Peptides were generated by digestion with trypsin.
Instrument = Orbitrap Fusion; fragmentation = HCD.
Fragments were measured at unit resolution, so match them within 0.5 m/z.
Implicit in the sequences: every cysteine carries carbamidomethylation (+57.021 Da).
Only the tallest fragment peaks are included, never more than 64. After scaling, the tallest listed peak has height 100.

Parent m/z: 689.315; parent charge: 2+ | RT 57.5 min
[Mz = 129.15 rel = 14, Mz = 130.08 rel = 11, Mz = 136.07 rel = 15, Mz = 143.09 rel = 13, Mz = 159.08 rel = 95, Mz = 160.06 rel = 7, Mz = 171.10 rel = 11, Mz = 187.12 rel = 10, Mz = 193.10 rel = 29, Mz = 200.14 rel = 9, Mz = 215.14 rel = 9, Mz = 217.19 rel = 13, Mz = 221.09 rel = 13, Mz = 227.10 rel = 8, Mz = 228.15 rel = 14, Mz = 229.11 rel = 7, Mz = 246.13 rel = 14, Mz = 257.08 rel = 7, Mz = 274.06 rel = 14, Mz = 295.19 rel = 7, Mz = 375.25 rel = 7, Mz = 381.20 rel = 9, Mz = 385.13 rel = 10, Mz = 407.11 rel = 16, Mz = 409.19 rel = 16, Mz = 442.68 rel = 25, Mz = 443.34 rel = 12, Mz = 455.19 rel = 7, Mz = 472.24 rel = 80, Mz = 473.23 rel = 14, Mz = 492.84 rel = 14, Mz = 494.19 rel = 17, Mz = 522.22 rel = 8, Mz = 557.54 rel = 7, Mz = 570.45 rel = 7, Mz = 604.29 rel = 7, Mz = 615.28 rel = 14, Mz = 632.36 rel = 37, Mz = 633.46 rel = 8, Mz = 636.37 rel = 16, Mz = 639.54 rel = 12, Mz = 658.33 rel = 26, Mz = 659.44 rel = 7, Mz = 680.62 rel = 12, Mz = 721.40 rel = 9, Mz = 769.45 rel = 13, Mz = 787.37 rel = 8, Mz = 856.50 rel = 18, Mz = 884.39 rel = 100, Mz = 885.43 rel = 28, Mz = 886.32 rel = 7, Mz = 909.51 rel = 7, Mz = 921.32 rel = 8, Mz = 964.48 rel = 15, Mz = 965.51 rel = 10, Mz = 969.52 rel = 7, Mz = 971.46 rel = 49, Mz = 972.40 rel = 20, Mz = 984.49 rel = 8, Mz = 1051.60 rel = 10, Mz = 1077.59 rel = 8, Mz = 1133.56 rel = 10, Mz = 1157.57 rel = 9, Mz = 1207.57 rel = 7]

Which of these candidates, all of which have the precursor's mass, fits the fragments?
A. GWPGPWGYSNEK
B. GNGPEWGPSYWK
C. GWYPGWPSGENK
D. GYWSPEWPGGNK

Option D: GYWSPEWPGGNK.

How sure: almost certain
Annotation:
884.39  y8
159.08  immonium W
472.24  y5
971.46  y9
193.10  a2
885.43  y8 isotope
658.33  y6
442.68  y8++
972.40  y9 isotope
494.19  b4
407.11  b3
136.07  immonium Y
473.23  y5 isotope
129.15  y1-H2O
221.09  b2
1157.57  y10
787.37  y7
455.19  y5-NH3
570.45  y10-H2O++
375.25  y4
659.44  y6 isotope